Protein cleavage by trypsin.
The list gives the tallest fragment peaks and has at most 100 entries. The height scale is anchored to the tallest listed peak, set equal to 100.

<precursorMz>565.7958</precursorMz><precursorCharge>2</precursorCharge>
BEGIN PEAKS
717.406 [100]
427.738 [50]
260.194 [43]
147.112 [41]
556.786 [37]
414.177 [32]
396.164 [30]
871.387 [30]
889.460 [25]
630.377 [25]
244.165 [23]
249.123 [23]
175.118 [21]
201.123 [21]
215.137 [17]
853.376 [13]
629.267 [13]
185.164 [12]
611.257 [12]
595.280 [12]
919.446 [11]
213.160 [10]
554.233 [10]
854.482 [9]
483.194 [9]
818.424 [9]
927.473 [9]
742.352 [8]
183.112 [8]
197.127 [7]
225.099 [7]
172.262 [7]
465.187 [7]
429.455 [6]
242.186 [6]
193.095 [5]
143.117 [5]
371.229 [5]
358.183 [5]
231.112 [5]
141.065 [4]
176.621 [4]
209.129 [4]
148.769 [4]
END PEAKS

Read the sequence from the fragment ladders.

From precursor m/z 565.7958 and charge 2+, the neutral mass comes to 1129.577 Da.

y ladder from the C-terminus, baseline water + proton = 19.018:
y1 147.112: +128.094 = K
y2 260.194: +113.082 = L/I
y? 630.377: +370.183 = an unassigned stretch
y? 717.406: +87.029 = S
y? 854.482: +137.076 = H
Last y -> MH+ (whole peptide): 276.10 = a mass that would fit E + F

We read the b series from the N-terminus, starting from a proton (1.007):
b? 414.177: +413.170 = an unassigned stretch
b? 629.267: +215.090 = a mass that would fit N + T, or Q + S
b? 742.352: +113.085 = L/I
b? 871.387: +129.035 = E
From: last b ion; to: whole peptide (MH+ - H2O); difference: 241.19 = a mass that would fit K + L/I

Across the two ladders, b 629.267 to the complement of y 630.377: 128.05 = a mass that would fit Q, or A + G

Sequence with mass gaps: <gap 276.10>HS<gap 128.05>LELK. L is written for L/I.

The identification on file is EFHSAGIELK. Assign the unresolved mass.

276.10 = EF (calculated 276.111)
128.05 = AG (calculated 128.059)
Peptide mass: 1129.577 Da (calculated).

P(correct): 99%
Peak identities: 717.406: y7; 427.738: y8++; 260.194: y2; 147.112: y1; 556.786: precursor-H2O++; 414.177: b3; 396.164: b3-H2O; 871.387: b8; 630.377: y6; 249.123: a2; 853.376: b8-H2O; 629.267: b6; 611.257: b6-H2O; 554.233: b5-H2O; 854.482: y8; 483.194: b4-H2O; 742.352: b7; 225.099: internal-HS; 242.186: y2-H2O; 371.229: y3-H2O